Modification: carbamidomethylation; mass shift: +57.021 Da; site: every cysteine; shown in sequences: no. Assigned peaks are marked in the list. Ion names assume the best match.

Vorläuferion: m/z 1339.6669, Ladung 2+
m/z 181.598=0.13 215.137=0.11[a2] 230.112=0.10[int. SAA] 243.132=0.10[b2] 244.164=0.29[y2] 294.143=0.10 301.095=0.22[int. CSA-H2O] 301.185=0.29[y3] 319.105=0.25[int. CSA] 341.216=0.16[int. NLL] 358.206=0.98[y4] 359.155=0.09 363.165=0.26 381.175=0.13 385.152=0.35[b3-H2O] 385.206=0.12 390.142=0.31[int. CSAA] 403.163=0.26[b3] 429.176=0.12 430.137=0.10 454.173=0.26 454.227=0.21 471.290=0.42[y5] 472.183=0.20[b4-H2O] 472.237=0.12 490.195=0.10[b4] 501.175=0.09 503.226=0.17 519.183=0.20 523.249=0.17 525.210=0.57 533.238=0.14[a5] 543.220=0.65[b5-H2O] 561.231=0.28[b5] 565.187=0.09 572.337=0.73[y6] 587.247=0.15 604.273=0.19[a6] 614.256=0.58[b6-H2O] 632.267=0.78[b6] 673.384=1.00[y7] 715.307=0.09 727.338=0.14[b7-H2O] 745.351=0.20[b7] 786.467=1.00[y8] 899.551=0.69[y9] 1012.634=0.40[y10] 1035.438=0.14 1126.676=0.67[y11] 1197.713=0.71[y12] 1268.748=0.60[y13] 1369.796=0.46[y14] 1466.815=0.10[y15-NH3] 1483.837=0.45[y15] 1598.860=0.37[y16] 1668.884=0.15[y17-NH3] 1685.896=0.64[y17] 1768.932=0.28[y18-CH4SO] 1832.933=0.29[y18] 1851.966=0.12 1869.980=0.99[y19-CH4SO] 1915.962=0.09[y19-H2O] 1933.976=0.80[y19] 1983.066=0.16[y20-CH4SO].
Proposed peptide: ELCSAAITM(+15.99)SDNTAANLLLTTIGGPK
Reliability: secure
Not ruled out: nothing close
Modified residues: oxidation on M9
Formula: C112H192N30O41S2
Precursor error: -4.1 ppm
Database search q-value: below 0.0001
Residues whose order the peaks leave open: E1-L2, P25-K26

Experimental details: Proteins were cut into peptides with trypsin. The mass spectrometer used was Orbitrap Fusion Lumos, with HCD as the fragmentation method.